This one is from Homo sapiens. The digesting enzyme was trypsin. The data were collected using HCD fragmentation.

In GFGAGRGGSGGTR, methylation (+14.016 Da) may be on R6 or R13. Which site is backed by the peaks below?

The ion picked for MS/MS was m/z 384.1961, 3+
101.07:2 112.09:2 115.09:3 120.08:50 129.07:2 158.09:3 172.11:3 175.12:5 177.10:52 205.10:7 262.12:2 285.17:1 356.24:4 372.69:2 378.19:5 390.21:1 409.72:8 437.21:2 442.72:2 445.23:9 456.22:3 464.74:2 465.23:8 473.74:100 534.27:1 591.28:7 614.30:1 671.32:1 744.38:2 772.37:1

The assignment to R6 agrees with y1 at 175.12, y6 at 534.27 and y7 at 591.28, while the assignment to R13 does not. The position is R6, as in GFGAGR[+14.0157]GGSGGTR.

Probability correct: 99%
Fragment ions: 101.07 = GA-28 internal | 112.09 = imm(R-17) | 120.08 = imm(F) | 129.07 = GA internal | 158.09 = y1-17 | 175.12 = y1 | 177.10 = a2 | 205.10 = b2 | 262.12 = b3 | 285.17 = GR[+14.0157]G internal | 372.69 = y8-17^2 | 378.19 = parent-18^3 | 390.21 = y4 | 409.72 = y9^2 | 445.23 = y10^2 | 464.74 = y11-18^2 | 465.23 = y11-17^2 | 473.74 = y11^2 | 534.27 = y6 | 591.28 = y7 | 744.38 = y8-17